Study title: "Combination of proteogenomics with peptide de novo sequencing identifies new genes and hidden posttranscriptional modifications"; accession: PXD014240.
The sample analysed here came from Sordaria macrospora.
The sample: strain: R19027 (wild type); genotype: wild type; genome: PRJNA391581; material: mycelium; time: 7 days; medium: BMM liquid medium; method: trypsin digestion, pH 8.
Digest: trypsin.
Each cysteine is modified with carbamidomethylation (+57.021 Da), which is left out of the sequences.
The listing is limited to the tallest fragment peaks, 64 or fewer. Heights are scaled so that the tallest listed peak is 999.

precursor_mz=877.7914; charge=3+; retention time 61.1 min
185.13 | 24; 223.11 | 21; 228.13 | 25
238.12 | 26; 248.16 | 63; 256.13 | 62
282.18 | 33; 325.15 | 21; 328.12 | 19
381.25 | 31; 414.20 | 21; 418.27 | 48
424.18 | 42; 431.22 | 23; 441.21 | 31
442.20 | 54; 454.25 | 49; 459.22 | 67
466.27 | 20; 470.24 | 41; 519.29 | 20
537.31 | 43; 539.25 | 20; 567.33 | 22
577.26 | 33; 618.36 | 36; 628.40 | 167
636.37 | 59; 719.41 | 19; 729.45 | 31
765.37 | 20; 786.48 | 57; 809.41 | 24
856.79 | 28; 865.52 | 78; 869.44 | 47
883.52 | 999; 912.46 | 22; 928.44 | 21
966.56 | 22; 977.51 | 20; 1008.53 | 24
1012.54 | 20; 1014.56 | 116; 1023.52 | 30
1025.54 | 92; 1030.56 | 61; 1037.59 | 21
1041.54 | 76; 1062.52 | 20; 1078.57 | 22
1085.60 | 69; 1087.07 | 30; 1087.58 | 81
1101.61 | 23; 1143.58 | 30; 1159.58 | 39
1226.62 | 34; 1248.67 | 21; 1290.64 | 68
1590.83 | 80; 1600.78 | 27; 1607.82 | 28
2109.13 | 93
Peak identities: IA internal = 185.13, PGT-H2O internal = 238.12, y2 = 248.16, PGT internal = 256.13, PIA internal = 282.18, PIAV internal = 381.25, y4 = 418.27, a5 = 431.22, b5-H2O = 441.21, b5-NH3 = 442.20, b5 = 459.22, PGTPI internal = 466.27, PPM(+15.99)K internal = 470.24, PGTPIA internal = 537.31, b6-NH3 = 539.25, PGTSYA internal = 577.26, y6 = 628.40, y7 = 729.45, b15-NH3 2+ = 765.37, y8 = 786.48, b16 2+ = 809.41, y9-H2O = 865.52, y9 = 883.52, b9 = 928.44, y10 = 1014.56, b10-H2O = 1023.52, b10 = 1041.54, y21-NH3 2+ = 1078.57, y11 = 1085.60, y21 2+ = 1087.07, y12 = 1248.67, y16 = 1590.83, b16-NH3 = 1600.78, y21-CH4SO = 2109.13
First choice: IGSSNPPM(+15.99)KIPGTSYAMPGTPIAVTK
Confidence in the match: 90%
Calculated monoisotopic mass: 2630.3448 Da
Share of listed intensity explained: 71%
Backbone bonds with an ion: 12 of 25
Source protein: Fucose-specific lectin (SMACR_08704, A0A8S8ZP26)
Protein positions: 212-237
Organism: Sordaria macrospora
Neutral mass: 2630.352 Da